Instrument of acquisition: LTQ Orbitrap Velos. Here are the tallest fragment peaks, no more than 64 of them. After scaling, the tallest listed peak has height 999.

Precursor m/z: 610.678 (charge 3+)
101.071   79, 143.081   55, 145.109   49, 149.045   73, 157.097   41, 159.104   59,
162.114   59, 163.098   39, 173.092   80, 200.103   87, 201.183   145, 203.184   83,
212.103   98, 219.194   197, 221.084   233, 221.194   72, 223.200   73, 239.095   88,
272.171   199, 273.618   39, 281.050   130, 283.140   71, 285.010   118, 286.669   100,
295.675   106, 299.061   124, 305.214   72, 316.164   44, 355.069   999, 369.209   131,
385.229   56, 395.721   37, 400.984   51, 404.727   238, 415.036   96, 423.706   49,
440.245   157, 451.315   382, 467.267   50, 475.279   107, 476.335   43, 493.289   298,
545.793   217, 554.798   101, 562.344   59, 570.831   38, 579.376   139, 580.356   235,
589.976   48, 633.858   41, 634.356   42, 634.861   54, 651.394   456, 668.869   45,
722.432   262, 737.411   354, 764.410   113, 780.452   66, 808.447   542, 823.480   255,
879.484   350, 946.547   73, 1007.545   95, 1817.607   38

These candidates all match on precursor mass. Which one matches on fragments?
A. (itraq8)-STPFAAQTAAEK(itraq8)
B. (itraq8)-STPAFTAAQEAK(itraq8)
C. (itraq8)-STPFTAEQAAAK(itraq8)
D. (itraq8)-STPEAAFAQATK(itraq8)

The peptide is (itraq8)-STPFAAQTAAEK(itraq8) (A).

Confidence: very strong
Peaks accounted for: 101.07 [imm(Q)]; 305.21 [whole tag]; 316.16 [int PFA]; 451.32 [y1]; 467.27 [y6-H2O 2+]; 475.28 [b2-H2O]; 493.29 [b2]; 562.34 [a3]; 580.36 [y2]; 651.39 [y3]; 722.43 [y4]; 737.41 [b4]; 780.45 [a5]; 808.45 [b5]; 823.48 [y5]; 879.48 [b6]; 1007.55 [b7]